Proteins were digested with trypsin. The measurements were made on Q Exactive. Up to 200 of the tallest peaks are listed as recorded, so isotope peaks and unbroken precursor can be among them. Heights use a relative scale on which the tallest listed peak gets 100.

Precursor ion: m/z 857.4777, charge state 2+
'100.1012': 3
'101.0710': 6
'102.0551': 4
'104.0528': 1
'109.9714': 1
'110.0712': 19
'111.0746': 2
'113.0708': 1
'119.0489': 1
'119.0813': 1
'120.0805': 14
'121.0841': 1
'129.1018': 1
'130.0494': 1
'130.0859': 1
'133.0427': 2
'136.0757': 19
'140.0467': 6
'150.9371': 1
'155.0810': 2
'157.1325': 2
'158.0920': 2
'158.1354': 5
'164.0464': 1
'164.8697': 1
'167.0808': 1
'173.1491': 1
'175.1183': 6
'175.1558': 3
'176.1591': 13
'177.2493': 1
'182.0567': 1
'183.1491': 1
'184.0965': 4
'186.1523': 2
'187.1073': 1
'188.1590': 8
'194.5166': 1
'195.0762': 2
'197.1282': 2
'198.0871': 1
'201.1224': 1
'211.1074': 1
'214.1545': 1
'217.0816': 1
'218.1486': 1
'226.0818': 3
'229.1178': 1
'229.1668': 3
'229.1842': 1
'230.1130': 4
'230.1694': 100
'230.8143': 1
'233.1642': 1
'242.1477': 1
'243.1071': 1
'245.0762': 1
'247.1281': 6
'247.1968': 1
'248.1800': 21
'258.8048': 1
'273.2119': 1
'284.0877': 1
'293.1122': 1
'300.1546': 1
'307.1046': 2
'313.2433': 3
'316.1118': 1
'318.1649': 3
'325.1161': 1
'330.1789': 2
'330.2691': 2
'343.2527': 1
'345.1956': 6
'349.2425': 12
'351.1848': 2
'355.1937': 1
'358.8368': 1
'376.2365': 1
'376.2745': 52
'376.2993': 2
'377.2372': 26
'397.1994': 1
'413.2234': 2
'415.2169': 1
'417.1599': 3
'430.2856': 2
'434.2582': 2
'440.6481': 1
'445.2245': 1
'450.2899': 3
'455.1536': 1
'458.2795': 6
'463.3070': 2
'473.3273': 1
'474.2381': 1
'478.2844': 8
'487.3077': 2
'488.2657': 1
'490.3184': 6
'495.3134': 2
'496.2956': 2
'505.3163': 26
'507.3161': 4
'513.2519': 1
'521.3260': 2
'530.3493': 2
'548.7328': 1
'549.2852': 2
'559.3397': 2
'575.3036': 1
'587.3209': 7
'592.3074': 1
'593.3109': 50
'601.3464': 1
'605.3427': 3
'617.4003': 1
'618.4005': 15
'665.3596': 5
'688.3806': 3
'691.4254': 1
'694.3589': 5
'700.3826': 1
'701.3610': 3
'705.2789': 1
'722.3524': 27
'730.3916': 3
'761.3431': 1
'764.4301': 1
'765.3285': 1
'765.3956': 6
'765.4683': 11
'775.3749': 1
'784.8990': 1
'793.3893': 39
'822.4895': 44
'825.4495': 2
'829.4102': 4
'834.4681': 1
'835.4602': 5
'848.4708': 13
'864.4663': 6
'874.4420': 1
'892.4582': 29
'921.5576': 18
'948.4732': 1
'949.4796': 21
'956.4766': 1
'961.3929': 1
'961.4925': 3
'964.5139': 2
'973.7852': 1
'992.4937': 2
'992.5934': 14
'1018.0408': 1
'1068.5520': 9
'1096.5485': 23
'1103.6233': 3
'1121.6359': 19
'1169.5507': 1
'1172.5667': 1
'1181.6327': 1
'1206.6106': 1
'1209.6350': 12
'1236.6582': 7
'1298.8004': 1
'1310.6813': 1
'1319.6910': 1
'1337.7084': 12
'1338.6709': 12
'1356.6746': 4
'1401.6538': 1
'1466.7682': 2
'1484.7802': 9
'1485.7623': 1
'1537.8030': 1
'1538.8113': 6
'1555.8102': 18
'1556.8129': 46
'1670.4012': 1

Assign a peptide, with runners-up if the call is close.
[TMT6plex]-FTDEAVGFIEK[TMT6plex] - 99%

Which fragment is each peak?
[(376.2745, "y1"), (505.3163, "y2"), (618.4005, "y3"), (765.4683, "y4"), (822.4895, "y5"), (921.5576, "y6"), (992.5934, "y7"), (1121.6359, "y8"), (1236.6582, "y9"), (1337.7084, "y10"), (377.2372, "b1"), (478.2844, "b2"), (593.3109, "b3"), (722.3524, "b4"), (793.3893, "b5"), (892.4582, "b6"), (949.4796, "b7"), (1096.5485, "b8"), (1209.6350, "b9"), (1338.6709, "b10"), (487.3077, "y2-H2O"), (1103.6233, "y8-H2O"), (1319.6910, "y10-H2O"), (575.3036, "b3-H2O"), (775.3749, "b5-H2O"), (874.4420, "b6-H2O"), (349.2425, "a1"), (450.2899, "a2"), (694.3589, "a4"), (765.3956, "a5"), (864.4663, "a6"), (1068.5520, "a8"), (1181.6327, "a9"), (1310.6813, "a10"), (848.4708, "precursor-H2O^2"), (217.0816, "internal TD"), (245.0762, "internal DE"), (300.1546, "internal EAV"), (316.1118, "internal DEA"), (417.1599, "internal TDEA"), (102.0551, "imm. E"), (120.0805, "imm. F"), (230.1694, "cleaved tag"), (121.0841, "imm. F+i")]

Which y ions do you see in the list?
y1, y2, y3, y4, y5, y6, y7, y8, y9 and y10.

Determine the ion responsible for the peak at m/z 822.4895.
Ion y5 is the peak at m/z 822.4895: the last 5 residues (GFIEK), charge 1+.